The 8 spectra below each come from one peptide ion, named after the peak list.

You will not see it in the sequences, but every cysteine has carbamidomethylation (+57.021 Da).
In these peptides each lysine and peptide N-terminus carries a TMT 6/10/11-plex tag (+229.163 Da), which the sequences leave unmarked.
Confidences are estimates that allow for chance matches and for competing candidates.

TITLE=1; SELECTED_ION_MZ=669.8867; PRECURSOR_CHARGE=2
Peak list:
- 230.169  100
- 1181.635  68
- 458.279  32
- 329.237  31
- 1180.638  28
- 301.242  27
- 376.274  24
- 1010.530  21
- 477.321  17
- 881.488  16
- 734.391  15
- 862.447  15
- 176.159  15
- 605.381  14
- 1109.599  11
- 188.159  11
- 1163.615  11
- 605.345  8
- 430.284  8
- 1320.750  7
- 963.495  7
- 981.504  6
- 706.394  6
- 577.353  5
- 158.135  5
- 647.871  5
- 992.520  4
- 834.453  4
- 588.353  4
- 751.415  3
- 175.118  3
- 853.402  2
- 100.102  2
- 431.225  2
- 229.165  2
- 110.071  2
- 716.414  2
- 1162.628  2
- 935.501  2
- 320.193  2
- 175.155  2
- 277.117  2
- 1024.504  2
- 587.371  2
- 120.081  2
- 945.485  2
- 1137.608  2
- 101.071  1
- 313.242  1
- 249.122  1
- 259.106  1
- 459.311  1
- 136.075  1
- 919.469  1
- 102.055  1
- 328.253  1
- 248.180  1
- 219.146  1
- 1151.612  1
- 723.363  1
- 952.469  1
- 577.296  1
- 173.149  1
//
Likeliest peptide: VEFEQTK (prob. 99%)
Formula: C55[13C]8H101N11[15N]2O18; Precursor error: -0.6 ppm
Fragment matches: cleaved tag = 230.169, b2 = 458.279, b1 = 329.237, a1 = 301.242, y1 = 376.274, y6 = 1010.530, y2 = 477.321, y5 = 881.488, b4 = 734.391, b5 = 862.447, y3 = 605.381, b3 = 605.345, a2 = 430.284, b6 = 963.495, a4 = 706.394, a3 = 577.353, y6-H2O = 992.520, a5 = 834.453, y3-NH3 = 588.353, y4-H2O = 716.414, a6 = 935.501, EF internal = 277.117, y3-H2O = 587.371, F immonium = 120.081, b6-H2O = 945.485, Q immonium = 101.071, EF-CO internal = 249.122, EF-H2O internal = 259.106, y2-H2O = 459.311, E immonium = 102.055

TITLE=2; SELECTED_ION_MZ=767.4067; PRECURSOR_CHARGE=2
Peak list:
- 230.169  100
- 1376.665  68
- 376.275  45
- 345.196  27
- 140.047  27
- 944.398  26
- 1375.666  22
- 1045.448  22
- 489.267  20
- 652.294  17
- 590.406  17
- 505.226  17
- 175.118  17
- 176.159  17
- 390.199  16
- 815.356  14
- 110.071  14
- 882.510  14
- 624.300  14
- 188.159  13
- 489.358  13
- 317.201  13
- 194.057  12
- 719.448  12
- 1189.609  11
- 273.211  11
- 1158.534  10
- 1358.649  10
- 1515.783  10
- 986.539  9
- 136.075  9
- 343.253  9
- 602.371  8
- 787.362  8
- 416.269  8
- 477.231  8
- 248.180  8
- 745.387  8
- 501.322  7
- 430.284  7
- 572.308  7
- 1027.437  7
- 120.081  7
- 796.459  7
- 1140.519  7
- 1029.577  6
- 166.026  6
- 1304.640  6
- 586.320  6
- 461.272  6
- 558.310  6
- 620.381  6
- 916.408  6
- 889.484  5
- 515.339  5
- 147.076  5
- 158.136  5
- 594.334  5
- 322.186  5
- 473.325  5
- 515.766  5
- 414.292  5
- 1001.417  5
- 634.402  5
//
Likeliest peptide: DCFYETIK (prob. 99%)
Formula: C64[13C]8H110N12[15N]2O20S; Precursor error: +2.5 ppm
Fragment matches: cleaved tag = 230.169, y1 = 376.275, b1 = 345.196, b5 = 944.398, b6 = 1045.448, b3 = 652.294, y3 = 590.406, b2 = 505.226, b4 = 815.356, y5 = 882.510, a3 = 624.300, y2 = 489.358, a1 = 317.201, y4 = 719.448, y7 = 1189.609, b7 = 1158.534, Y immonium = 136.075, a4 = 787.362, a2 = 477.231, b6-H2O = 1027.437, F immonium = 120.081, b7-H2O = 1140.519, y6 = 1029.577, a5 = 916.408

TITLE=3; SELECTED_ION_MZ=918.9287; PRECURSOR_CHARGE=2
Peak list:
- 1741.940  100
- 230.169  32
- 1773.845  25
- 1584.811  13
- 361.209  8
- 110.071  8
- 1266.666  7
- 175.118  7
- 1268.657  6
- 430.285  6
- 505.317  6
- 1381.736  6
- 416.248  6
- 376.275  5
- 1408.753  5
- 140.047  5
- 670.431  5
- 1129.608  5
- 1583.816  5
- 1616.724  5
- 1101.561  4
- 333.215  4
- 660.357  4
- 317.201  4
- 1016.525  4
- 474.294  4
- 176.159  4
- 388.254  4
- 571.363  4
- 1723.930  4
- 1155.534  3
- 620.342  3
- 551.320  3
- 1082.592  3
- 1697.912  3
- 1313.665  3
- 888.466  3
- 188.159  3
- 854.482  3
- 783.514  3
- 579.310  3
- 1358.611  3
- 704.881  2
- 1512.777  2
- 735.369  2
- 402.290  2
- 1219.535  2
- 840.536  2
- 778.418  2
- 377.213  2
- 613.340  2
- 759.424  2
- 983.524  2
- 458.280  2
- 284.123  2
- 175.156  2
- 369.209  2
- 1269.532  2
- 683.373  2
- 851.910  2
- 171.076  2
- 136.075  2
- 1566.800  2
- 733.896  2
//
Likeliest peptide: WYM(ox)NFDDDEK (prob. 90%)
Formula: C77[13C]8H119N15[15N]2O26S; Precursor error: -0.7 ppm
Fragment matches: cleaved tag = 230.169, y2 = 505.317, b1 = 416.248, y1 = 376.275, a1 = 388.254, y3 = 620.342, a2 = 551.320, b2 = 579.310, y4 = 735.369, Y immonium = 136.075

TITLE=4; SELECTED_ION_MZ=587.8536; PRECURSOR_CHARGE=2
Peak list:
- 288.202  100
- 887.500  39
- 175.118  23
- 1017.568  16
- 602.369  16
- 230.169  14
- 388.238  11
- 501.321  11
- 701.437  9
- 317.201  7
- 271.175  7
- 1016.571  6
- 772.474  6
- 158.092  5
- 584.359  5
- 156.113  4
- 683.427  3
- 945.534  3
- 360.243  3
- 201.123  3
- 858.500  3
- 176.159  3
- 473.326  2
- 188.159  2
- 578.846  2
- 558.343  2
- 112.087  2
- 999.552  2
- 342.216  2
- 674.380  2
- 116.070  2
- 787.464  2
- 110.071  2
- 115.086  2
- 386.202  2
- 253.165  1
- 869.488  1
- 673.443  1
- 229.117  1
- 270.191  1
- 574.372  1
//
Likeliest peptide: SALTVADLR (prob. 99%)
Formula: C48[13C]4H92N13[15N]O16; Precursor error: +0.5 ppm
Fragment matches: y2 = 288.202, b7 = 887.500, y1 = 175.118, b4 = 602.369, cleaved tag = 230.169, b2 = 388.238, b3 = 501.321, b5 = 701.437, b1 = 317.201, y2-NH3 = 271.175, b6 = 772.474, y1-NH3 = 158.092, b4-H2O = 584.359, b5-H2O = 683.427, a2 = 360.243, TV internal = 201.123, y8 = 858.500, a3 = 473.326, p-H2O(2+) = 578.846, R-NH3 immonium = 112.087, y6 = 674.380, y7 = 787.464, y3-NH3 = 386.202, b7-H2O = 869.488, a5 = 673.443, DL internal = 229.117, y2-H2O = 270.191, a4 = 574.372

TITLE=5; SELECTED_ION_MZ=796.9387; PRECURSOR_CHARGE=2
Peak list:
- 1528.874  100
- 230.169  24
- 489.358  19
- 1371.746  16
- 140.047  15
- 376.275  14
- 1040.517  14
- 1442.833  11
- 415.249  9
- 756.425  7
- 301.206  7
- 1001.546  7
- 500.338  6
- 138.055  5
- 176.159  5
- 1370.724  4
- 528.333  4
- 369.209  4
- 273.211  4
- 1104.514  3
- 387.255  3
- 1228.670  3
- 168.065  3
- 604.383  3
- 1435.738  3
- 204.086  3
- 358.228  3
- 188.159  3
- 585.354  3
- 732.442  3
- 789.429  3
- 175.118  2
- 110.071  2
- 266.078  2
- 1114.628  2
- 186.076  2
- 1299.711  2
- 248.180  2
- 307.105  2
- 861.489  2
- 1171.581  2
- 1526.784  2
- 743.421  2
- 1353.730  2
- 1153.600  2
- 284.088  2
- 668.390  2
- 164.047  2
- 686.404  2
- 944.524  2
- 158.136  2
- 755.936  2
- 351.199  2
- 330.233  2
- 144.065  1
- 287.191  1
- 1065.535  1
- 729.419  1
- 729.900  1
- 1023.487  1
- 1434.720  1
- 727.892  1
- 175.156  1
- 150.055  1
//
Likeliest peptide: ANLGM(ox)EQDIK (prob. 99%)
Formula: C62[13C]8H119N15[15N]2O22S; Precursor error: -1.1 ppm
Fragment matches: cleaved tag = 230.169, y2 = 489.358, y1 = 376.275, b8-CH4SO = 1040.517, b2 = 415.249, b1 = 301.206, y7-CH4SO = 1001.546, a3 = 500.338, b3 = 528.333, a1 = 273.211, b8 = 1104.514, a2 = 387.255, y9-CH4SO = 1228.670, y3 = 604.383, b4 = 585.354, y4 = 732.442, y8-CH4SO = 1114.628, y5 = 861.489, b9-CH4SO = 1153.600, b5-CH4SO = 668.390, y6-CH4SO = 944.524, y7 = 1065.535

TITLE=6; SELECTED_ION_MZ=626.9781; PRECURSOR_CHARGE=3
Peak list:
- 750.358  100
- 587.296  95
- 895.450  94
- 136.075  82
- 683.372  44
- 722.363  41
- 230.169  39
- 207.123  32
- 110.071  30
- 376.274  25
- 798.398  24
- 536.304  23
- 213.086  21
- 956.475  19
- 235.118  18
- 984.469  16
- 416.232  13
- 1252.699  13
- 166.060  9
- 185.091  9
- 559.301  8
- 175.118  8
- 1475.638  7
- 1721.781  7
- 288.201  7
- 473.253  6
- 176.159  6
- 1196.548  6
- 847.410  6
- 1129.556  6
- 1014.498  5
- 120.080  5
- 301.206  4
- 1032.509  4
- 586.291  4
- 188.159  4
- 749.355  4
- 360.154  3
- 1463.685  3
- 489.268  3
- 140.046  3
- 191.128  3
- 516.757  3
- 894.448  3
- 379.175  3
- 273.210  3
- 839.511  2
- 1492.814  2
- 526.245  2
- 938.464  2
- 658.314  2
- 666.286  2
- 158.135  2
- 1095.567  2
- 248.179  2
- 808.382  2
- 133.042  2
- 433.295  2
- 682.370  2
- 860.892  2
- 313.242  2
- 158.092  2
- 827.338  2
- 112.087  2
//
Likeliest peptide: ADGNYPHPDFCK (prob. 99%)
Formula: C78[13C]8H125N19[15N]2O24S; Precursor error: -0.6 ppm
Fragment matches: b5 = 750.358, b4 = 587.296, y5 = 895.450, Y immonium = 136.075, y3 = 683.372, a5 = 722.363, cleaved tag = 230.169, PH-CO internal = 207.123, H immonium = 110.071, y1 = 376.274, y4 = 798.398, y2 = 536.304, PD internal = 213.086, a7 = 956.475, PH internal = 235.118, b7 = 984.469, b2 = 416.232, PD-CO internal = 185.091, a4 = 559.301, b3 = 473.253, b9 = 1196.548, b6 = 847.410, y7 = 1129.556, y6-H2O = 1014.498, F immonium = 120.080, b1 = 301.206, y6 = 1032.509, PDF internal = 360.154, y10 = 1463.685, y6(2+) = 516.757, a1 = 273.210, C(cam) immonium = 133.042

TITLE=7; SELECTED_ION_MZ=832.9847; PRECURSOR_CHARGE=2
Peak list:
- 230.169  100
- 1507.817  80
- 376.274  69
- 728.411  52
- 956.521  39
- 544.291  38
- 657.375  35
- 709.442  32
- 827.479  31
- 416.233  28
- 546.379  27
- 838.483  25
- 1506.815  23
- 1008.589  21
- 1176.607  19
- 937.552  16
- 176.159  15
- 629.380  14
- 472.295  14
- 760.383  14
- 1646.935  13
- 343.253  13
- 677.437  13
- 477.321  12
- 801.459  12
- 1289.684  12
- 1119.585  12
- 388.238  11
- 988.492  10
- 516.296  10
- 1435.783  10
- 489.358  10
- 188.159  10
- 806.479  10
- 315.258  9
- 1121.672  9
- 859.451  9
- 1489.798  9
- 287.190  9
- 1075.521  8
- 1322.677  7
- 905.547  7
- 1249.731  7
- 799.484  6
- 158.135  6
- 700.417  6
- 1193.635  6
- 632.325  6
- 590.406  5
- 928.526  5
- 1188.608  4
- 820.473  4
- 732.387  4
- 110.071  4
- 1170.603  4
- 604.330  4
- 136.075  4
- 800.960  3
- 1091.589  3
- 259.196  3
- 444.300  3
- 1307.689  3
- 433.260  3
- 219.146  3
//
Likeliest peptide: GEQLAVEYGIK (prob. 99%)
Formula: C70[13C]8H127N15[15N]2O22; Precursor error: -0.1 ppm
Fragment matches: cleaved tag = 230.169, y1 = 376.274, b5 = 728.411, b7 = 956.521, b3 = 544.291, b4 = 657.375, y4 = 709.442, b6 = 827.479, b2 = 416.233, y3 = 546.379, y5 = 838.483, y7 = 1008.589, b9 = 1176.607, y6 = 937.552, a4 = 629.380, b10 = 1289.684, b8 = 1119.585, a2 = 388.238, a3 = 516.296, y2 = 489.358, y8 = 1121.672, b1 = 287.190, y9 = 1249.731, a6 = 799.484, a5 = 700.417, a7 = 928.526, y5-H2O = 820.473, Y immonium = 136.075, a8 = 1091.589, a1 = 259.196

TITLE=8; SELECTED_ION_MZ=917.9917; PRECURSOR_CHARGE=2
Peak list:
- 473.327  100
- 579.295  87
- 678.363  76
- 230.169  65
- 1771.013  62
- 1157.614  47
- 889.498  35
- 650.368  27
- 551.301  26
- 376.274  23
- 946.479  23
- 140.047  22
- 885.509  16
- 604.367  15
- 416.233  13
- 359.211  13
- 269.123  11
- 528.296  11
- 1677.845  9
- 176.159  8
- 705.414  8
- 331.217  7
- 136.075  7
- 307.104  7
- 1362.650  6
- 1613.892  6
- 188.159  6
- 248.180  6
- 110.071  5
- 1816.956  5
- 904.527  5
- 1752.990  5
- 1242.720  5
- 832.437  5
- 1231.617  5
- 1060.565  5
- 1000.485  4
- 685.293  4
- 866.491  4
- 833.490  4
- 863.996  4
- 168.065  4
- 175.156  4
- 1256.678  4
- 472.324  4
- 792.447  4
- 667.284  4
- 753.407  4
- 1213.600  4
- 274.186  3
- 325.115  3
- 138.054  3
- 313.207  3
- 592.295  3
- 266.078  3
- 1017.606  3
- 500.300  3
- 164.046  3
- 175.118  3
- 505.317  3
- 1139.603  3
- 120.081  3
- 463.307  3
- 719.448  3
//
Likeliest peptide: EGYVPGNPSTMPK (prob. 99%)
Formula: C76[13C]8H133N17[15N]2O24S; Precursor error: -0.7 ppm
Fragment matches: y2 = 473.327, b3 = 579.295, b4 = 678.363, cleaved tag = 230.169, y9 = 1157.614, y6 = 889.498, a4 = 650.368, a3 = 551.301, y1 = 376.274, b7 = 946.479, y3 = 604.367, b2 = 416.233, b1 = 359.211, PGN internal = 269.123, y4 = 705.414, a1 = 331.217, Y immonium = 136.075, b11 = 1362.650, b6 = 832.437, b10 = 1231.617, y8 = 1060.565, y10 = 1256.678, y5 = 792.447, b10-H2O = 1213.600, y9-H2O = 1139.603

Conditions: In terms of species, the sample is from Nematostella vectensis. For digestion, trypsin was used. What were the spectra measured on? Q Exactive.